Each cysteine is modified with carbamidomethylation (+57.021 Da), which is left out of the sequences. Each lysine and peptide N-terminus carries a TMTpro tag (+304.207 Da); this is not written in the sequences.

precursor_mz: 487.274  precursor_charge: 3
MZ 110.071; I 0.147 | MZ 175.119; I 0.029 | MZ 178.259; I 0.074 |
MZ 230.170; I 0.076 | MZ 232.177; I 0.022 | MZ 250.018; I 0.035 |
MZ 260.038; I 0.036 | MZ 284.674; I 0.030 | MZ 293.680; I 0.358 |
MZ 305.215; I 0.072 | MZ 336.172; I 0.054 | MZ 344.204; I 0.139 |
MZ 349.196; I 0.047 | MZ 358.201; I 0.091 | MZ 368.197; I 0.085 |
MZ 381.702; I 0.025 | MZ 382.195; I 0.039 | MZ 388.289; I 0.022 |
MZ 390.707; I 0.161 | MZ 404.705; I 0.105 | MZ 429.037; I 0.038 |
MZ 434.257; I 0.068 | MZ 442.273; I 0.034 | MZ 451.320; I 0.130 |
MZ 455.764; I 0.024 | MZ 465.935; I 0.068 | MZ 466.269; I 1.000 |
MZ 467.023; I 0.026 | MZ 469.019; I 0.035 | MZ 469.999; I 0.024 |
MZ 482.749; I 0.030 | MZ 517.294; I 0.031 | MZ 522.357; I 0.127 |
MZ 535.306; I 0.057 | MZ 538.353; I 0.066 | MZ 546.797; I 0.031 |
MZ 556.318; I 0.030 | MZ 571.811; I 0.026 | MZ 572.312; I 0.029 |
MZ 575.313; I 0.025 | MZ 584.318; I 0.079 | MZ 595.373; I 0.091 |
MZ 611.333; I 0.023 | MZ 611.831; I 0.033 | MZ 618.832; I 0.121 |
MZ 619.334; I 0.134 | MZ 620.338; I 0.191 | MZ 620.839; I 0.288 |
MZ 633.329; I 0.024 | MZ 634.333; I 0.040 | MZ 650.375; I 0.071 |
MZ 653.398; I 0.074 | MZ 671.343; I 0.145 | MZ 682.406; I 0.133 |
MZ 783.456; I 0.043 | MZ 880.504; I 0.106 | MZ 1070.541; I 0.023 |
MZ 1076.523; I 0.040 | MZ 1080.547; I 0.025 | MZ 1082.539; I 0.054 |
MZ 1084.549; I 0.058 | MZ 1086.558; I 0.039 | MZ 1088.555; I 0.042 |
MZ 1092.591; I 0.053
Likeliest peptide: HNNHMAK (90%)
Modified residues: only the fixed ones
Calculated monoisotopic mass: 1458.8011 Da
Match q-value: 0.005
Residues the ladder does not order: N3-H4
Peaks accounted for:
- immonium H, 110.071
- y1, 451.320
- y2, 522.357
- y3, 653.398
- intact tag, 305.215
- b1, 442.273
- b2, 556.318

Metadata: Sample organism: Mus musculus. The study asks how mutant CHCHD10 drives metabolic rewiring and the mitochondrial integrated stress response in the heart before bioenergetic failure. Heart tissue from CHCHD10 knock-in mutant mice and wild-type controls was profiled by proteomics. Experimental condition: material: heart. The proteins had been digested by trypsin. MS/MS on Orbitrap Fusion Lumos, fragmentation by HCD.